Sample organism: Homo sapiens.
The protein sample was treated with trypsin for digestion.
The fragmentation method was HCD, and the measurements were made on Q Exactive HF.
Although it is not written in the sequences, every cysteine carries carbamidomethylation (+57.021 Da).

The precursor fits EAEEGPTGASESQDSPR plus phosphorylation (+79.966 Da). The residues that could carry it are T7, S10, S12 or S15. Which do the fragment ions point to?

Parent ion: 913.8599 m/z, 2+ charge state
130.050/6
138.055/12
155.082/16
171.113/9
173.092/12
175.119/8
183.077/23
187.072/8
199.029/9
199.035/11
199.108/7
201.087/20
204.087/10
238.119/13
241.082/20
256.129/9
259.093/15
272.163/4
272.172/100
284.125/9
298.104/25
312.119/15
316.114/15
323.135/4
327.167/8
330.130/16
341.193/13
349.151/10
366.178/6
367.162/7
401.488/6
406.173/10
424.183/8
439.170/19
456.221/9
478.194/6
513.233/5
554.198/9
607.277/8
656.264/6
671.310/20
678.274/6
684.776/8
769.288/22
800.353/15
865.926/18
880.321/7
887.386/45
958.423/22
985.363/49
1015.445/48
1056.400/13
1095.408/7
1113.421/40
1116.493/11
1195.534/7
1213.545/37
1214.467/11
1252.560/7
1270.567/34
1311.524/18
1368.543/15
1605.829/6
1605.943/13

Assigned site S15: EAEEGPTGASESQDS[Phospho]PR. The ion evidence from y3 at 439.170 and y4 at 554.198 matches a modified S15 and not a modification on S12. It is S15, and not S10, that fits y3 at 439.170, y4 at 554.198 and y6 at 769.288. Evidence: y6 at 769.288, y8 at 985.363 and y10 at 1113.421. Fits S15. Does not fit T7.

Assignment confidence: almost certain, 99%
Peak identities: 155.082 -> int. GP | 171.113 -> int. PT-CO | 173.092 -> a2 | 175.119 -> y1 | 183.077 -> b2-H2O | 187.072 -> int. EG | 199.108 -> int. PT | 201.087 -> b2 | 238.119 -> int. GPT-H2O | 241.082 -> int. EE-H2O | 256.129 -> int. GPT | 259.093 -> int. EE | 272.172 -> y2 | 284.125 -> int. EGP | 298.104 -> int. EEG-H2O | 312.119 -> b3-H2O | 316.114 -> int. EEG | 327.167 -> int. PTGA | 330.130 -> b3 | 341.193 -> y3-H3PO4 | 439.170 -> y3 | 456.221 -> y4-H3PO4 | 554.198 -> y4 | 607.277 -> y12-H3PO4++ | 656.264 -> y12++ | 671.310 -> y6-H3PO4 | 684.776 -> y13++ | 769.288 -> y6 | 800.353 -> y7-H3PO4 | 880.321 -> y7-H2O | 887.386 -> y8-H3PO4 | 958.423 -> y9-H3PO4 | 985.363 -> y8 | 1015.445 -> y10-H3PO4 | 1056.400 -> y9 | 1095.408 -> y10-H2O | 1113.421 -> y10 | 1116.493 -> y11-H3PO4 | 1213.545 -> y12-H3PO4 | 1214.467 -> y11 | 1270.567 -> y13-H3PO4 | 1311.524 -> y12 | 1368.543 -> y13